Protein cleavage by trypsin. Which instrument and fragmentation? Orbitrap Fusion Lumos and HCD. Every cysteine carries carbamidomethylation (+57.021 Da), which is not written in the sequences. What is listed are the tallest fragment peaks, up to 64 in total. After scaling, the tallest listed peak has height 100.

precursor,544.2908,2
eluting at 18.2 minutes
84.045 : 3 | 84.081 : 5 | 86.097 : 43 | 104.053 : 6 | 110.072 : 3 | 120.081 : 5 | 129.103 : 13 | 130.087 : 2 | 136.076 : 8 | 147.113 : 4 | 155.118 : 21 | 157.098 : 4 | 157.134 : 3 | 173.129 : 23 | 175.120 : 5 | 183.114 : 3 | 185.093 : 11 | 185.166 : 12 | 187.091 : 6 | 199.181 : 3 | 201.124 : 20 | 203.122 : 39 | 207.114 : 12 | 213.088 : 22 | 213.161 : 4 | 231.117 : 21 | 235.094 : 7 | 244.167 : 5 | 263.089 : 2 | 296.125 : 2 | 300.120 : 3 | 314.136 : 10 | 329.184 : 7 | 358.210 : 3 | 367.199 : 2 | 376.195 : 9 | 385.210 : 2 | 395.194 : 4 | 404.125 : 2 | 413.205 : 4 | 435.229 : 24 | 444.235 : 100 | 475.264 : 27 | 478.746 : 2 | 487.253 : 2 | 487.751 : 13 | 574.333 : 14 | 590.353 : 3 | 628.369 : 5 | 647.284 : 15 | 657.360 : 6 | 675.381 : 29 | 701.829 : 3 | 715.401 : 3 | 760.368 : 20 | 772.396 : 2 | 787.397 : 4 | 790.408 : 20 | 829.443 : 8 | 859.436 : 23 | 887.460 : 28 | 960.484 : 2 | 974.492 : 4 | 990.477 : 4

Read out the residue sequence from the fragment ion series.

The precursor has m/z 544.2908 and charge 2+, which gives a neutral mass of 1086.567 Da.

We read the y series from the C-terminus, starting from water plus a proton (19.018):
y1 175.120: +156.102 = R
y3 376.195: +201.075 = a gap that could be N + S
y4 475.264: +99.069 = V
y5 574.333: +99.069 = V
y6 675.381: +101.048 = T
y7 790.408: +115.027 = D
y8 887.460: +97.052 = P
y9 974.492: +87.032 = S
From the final y ion to the whole peptide (MH+): 113.08 = L/I

b series read N-terminus first; origin at a proton (1.007):
b2 201.124: +200.117 = a gap that could be L/I + S, or T + V
b4 413.205: +212.081 = a gap that could be D + P

These steps get as far as LSPDTVV<gap 201.075>R, leaving the gaps open. I and L are not distinguished.

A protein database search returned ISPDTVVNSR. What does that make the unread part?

The gap of 201.075 is NS, calculated 201.075.
Whole peptide: calculated 1086.567 Da, measured 1086.567.

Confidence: very high
Peak labels: y8 2+ 444.24 | imm L/I 86.10 | y6 675.38 | y8 887.46 | y4 475.26 | y8-H2O 2+ 435.23 | a2 173.13 | int. PD 213.09 | b2 201.12 | y7 790.41 | y5 574.33 | y9 2+ 487.75 | int. SP 185.09 | int. PDT 314.14 | y3 376.20 | y1 175.12 | b4 413.21 | y9 974.49 | int. SP-CO 157.10 | b4-H2O 395.19 | int. SPD 300.12 | b2-H2O 183.11 | y7-H2O 772.40 | int. PDT-H2O 296.13 | y9-H2O 2+ 478.75 | a4 385.21
Further peaks fit a co-eluting peptide: VMVICENPK (2+), giving y1 147.11 | b2 231.12 | y2 244.17 | y3 358.21 | y4 487.25 | y5 647.28 | y6 760.37 | y7 859.44 | y8 990.48